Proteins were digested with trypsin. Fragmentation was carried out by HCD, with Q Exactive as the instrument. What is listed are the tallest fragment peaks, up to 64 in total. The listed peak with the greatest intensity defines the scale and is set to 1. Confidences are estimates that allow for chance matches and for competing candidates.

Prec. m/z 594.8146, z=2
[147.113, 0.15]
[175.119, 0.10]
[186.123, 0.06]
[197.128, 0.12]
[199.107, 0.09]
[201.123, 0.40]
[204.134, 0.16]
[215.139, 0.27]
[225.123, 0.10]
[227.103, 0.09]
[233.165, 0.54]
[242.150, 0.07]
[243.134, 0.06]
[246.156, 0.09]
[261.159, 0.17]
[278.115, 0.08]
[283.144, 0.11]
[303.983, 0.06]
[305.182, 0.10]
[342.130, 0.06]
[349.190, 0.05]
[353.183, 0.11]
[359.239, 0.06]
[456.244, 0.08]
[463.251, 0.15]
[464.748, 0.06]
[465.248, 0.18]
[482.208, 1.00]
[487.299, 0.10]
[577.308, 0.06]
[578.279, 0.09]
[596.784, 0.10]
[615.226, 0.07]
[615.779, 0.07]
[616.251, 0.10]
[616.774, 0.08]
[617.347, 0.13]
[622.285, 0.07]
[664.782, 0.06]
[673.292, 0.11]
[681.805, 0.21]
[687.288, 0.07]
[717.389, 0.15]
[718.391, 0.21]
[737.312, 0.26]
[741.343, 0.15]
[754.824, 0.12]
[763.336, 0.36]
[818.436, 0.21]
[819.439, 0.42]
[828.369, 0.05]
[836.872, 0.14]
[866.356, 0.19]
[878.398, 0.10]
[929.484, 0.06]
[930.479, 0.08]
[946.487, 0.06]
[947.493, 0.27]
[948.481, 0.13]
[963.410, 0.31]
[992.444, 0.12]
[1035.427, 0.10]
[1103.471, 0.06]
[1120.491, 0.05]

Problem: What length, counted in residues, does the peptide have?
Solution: The peptide is 10 residues long.

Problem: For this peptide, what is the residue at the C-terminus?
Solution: Arginine (R).

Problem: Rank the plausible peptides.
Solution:
1) ELQTTEQLAR (secure)

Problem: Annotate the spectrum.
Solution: 215.139 a2; 818.436 y7; 717.389 y6; 353.183 b3-H2O; 225.123 b2-H2O; 175.119 y1; 487.299 y4; 246.156 y2; 359.239 y3; 243.134 b2; 946.487 y8; 464.748 y8-H2O++

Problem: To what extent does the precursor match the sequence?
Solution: Since the calculated m/z is 594.8146, the error works out to 0.0 ppm.

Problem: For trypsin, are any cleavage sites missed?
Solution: No, none.